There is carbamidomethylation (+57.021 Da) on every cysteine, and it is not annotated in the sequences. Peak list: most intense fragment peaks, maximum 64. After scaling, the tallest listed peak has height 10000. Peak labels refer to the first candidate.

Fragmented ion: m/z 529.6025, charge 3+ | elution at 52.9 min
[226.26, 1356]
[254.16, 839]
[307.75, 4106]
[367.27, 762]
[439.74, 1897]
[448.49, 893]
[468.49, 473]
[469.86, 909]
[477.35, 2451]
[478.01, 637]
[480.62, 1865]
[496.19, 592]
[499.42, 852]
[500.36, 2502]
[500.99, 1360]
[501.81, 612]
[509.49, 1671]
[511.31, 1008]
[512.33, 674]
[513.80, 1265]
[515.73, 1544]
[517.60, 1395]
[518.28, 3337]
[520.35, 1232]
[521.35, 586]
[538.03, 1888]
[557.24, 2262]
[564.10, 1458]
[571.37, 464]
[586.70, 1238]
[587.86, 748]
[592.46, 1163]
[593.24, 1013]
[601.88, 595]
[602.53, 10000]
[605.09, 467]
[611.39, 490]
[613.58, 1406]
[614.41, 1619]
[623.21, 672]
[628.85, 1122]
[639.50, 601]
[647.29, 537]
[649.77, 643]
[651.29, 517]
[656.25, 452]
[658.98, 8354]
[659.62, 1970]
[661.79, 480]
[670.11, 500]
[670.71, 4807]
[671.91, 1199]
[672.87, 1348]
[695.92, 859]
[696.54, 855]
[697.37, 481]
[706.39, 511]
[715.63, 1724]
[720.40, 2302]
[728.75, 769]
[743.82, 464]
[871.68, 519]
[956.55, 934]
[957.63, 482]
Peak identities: b2-NH3 or y2-H2O 254.16 | y4^2 307.75 | b3-NH3 367.27 | y11^3 477.35 | y7^2 480.62 | b4-NH3 496.19 | y8^2 538.03 | y9^2 602.53 | b5-NH3 611.39 | y4 614.41 | y10^2 658.98 | y11^2 715.63
Match: R(cit)LIEDTEDWRPR (0.90)
PTMs: citrullination on R1
Formula: C68H107N21O23
Explained intensity: 37%
Protein: PDZ and LIM domain protein 5 (Pdlim5, Q8CI51)
Protein's organism: Mus musculus
Measured neutral mass: 1585.786 Da
Order not shown by the fragments: T6-D8, W9-R12

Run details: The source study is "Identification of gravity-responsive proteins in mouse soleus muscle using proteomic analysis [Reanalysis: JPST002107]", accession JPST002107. In terms of species, the sample is from Mus musculus. Sample details: strain: C57BL/6J; material: soleus muscle; treatment: hypergravity. The proteins had been digested by trypsin. Mass spectrometer used: LTQ Orbitrap Elite. Fragments were measured at unit resolution, so match them within 0.5 m/z.